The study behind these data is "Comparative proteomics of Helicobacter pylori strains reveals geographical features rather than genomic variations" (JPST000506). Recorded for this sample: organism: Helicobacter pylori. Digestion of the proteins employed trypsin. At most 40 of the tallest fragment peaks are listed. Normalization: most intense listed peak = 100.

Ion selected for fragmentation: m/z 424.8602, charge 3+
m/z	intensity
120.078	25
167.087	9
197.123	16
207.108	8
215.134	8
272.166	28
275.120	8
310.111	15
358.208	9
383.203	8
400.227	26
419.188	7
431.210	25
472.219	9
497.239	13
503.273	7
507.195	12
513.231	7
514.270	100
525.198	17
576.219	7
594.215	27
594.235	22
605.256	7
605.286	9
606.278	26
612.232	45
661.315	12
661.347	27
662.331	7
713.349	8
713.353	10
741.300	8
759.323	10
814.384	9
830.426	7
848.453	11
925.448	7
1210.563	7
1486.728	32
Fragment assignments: 272.166 = y2+, 400.227 = y3+, 514.270 = y4+, 310.111 = b2+, 525.198 = b5+, 612.232 = b6+, 383.203 = y3-NH3+, 497.239 = y4-NH3+, 507.195 = b5-H2O+, 594.215 = b6-H2O+, 419.188 = parent-NH3+++, 120.078 = imm F
Best hit: H[+57.0215]DGGTSFNQPR [toss-up] / [+57.0215]-HDGGTSFNQPR [long shot] / HD[+57.0215]GGTSFNQPR [long shot]